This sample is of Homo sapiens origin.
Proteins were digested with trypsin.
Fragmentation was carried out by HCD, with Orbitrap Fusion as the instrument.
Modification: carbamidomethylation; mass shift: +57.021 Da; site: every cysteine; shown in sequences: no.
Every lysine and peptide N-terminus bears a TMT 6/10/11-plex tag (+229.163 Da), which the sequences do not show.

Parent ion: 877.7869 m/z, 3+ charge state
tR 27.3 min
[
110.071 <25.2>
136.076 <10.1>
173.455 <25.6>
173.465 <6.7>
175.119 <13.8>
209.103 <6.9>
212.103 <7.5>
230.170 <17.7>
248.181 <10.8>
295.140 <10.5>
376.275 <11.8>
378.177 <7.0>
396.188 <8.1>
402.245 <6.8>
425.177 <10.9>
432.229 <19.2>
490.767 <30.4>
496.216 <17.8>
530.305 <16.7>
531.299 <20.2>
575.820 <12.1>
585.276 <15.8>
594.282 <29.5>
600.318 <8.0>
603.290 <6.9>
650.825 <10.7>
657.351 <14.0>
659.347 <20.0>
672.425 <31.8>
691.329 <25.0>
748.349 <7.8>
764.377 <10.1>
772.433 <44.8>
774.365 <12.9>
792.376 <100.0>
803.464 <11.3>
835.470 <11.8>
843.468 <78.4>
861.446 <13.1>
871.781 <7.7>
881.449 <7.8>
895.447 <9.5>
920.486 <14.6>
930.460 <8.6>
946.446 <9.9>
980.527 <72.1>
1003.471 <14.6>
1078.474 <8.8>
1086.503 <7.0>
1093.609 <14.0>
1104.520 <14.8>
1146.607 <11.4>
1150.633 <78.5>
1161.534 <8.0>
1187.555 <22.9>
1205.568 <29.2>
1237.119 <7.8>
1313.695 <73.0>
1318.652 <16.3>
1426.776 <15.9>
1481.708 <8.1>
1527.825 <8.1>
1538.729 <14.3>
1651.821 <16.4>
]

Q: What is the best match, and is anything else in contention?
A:
1) SDVCTPGGTTIYGLHALEQGGLR - near certain, 99%

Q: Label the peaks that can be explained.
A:
792.376 → b5
1150.633 → y11
843.468 → y8
1313.695 → y12
980.527 → y9
772.433 → y7
490.767 → y9++
1205.568 → b10
110.071 → imm H
691.329 → b4
1187.555 → b10-H2O
531.299 → b3
659.347 → y6
432.229 → b2
230.170 → tag ion
530.305 → y5
1651.821 → b14
1318.652 → b11
1426.776 → y13
1104.520 → b9
920.486 → y18++
1003.471 → b8
1538.729 → b13
657.351 → y12++
1093.609 → y10
175.119 → y1
774.365 → b5-H2O
575.820 → y11++
136.076 → imm Y
764.377 → a5
946.446 → b7
930.460 → b16++
1527.825 → y14
1481.708 → b12
871.781 → precursor-H2O+++
212.103 → int. PGG
1086.503 → b9-H2O
209.103 → int. HA
402.245 → y4

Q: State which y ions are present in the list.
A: y1, y4, y5, y6, y7, y8, y9, y10, y11, y12, y13, y14 and y18.